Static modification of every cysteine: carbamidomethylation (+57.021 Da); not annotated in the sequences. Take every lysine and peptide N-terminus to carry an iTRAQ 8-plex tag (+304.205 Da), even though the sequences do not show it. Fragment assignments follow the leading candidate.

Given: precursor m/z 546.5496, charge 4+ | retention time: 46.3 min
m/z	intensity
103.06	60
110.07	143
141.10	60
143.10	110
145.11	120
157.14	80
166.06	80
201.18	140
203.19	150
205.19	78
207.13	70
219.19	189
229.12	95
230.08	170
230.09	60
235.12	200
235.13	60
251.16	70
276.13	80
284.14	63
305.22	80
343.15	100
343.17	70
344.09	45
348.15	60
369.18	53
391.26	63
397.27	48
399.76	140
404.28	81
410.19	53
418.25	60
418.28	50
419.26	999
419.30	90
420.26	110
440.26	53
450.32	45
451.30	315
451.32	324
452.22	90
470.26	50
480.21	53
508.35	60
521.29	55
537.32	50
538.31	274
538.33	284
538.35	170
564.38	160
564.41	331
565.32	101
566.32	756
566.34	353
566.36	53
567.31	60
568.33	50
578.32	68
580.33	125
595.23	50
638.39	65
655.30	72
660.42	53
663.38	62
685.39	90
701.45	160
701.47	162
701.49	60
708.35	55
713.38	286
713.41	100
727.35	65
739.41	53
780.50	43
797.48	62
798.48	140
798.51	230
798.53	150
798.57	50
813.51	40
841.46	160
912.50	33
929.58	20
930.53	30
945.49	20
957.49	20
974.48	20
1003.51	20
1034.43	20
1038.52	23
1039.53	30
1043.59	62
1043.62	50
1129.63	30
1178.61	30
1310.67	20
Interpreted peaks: 451.32 = y1 +K | 564.41 = y2 +L | 701.47 = y3 +H | 798.51 = y4 +P | 399.76 = y4(2+) | 1043.59 = y6 +NM | 419.26 = b1 +N | 566.32 = b2 +F | 713.38 = b3 +F | 841.46 = b4 +Q | 912.50 = b5 +A | 391.26 = a1 | 538.33 = a2 | 685.39 = a3
Putative peptide: NFFQALDNMPHLK (prob. 99%)
Mods: only the fixed ones
Chemical formula: C86[13C]14H155N25[15N]2O25S
Monoisotopic mass: 2182.1819 Da
Mass error: -5.7 ppm
Intensity explained: 37%
Protein match: NACHT domain-containing protein (NAIP, A0ABI8A9A1)
Residues whose order the peaks leave open: L6-D7, N8-M9

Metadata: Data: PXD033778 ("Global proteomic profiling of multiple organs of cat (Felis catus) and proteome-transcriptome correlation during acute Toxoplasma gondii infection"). The origin of the sample is Felis catus. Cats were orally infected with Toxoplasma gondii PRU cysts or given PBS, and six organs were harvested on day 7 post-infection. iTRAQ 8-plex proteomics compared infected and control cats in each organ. Experimental condition: time: 7 days post-infection. The digest was prepared with trypsin. Acquisition was done on TripleTOF 5600.